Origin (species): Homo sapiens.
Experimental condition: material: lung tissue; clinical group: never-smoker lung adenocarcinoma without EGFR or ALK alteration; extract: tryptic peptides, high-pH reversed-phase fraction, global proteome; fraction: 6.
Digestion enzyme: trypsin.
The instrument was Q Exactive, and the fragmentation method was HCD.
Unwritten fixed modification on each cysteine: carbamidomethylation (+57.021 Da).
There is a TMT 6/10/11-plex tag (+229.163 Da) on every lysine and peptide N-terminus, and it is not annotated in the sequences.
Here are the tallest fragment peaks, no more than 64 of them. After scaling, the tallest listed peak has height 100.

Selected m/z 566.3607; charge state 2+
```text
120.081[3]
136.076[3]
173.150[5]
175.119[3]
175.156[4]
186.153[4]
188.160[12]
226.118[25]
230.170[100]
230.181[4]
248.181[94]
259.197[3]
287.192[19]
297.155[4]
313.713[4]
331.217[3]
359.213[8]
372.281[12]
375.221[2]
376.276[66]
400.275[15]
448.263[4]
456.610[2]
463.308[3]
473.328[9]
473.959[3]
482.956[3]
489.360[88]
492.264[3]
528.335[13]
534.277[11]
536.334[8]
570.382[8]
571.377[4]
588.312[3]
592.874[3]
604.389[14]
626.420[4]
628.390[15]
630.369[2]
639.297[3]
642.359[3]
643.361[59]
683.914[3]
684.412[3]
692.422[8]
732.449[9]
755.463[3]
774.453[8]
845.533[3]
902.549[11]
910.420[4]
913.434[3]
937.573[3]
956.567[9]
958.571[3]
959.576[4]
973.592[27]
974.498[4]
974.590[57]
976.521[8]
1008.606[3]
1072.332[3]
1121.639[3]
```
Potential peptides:
#1 GGALDIK, fair
Measured neutral mass: 1130.707 Da
Labelled peaks:
230.170 → whole tag
259.197 → a1
287.192 → b1
376.276 → y1
489.360 → y2
528.335 → b4
604.389 → y3
643.361 → b5
845.533 → y6